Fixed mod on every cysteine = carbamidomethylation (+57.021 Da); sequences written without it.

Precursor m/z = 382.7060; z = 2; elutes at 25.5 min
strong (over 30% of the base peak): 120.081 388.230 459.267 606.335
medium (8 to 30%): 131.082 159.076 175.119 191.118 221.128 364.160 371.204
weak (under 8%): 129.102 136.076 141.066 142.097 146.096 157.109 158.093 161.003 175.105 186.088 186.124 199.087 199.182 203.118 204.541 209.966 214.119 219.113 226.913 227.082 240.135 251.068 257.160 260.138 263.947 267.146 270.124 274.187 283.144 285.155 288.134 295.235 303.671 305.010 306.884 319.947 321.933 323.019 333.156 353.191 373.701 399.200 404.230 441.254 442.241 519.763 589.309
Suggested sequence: GTFANVR
How sure: fairly high, 95%
Modified residues: none
Molecular formula: C33H53N11O10
Precursor error: -0.3 ppm
Matched intensity: 81%
Cleavages seen: 5 of 6
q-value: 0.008
Measured neutral mass: 763.397 Da
Assigned peaks: {"120.081": "imm. F", "131.082": "a_2", "141.066": "b_2-18", "157.109": "y_1-18", "158.093": "y_1-17", "159.076": "b_2", "175.119": "y_1", "186.088": "int AN", "186.124": "int NV-28", "191.118": "int FA-28", "214.119": "int NV", "219.113": "int FA", "257.160": "y_2-17", "274.187": "y_2", "285.155": "int ANV", "288.134": "b_3-18", "303.671": "y_5^2", "333.156": "int FAN", "371.204": "y_3-17", "373.701": "precursor-18^2", "388.230": "y_3", "441.254": "y_4-18", "442.241": "y_4-17", "459.267": "y_4", "589.309": "y_5-17", "606.335": "y_5"}

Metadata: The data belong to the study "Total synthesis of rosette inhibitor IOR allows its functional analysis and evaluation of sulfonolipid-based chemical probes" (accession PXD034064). Photoaffinity probe (7.5 µM) labelling with UV crosslinking, then click chemistry to biotin-TAMRA. Streptavidin enrichment with on-bead trypsin/Lys-C digestion, or in-gel digestion. Nano-LC on a 50 cm C18 column, DDA on Q Exactive Plus/HF. Peptides were generated by digestion with trypsin.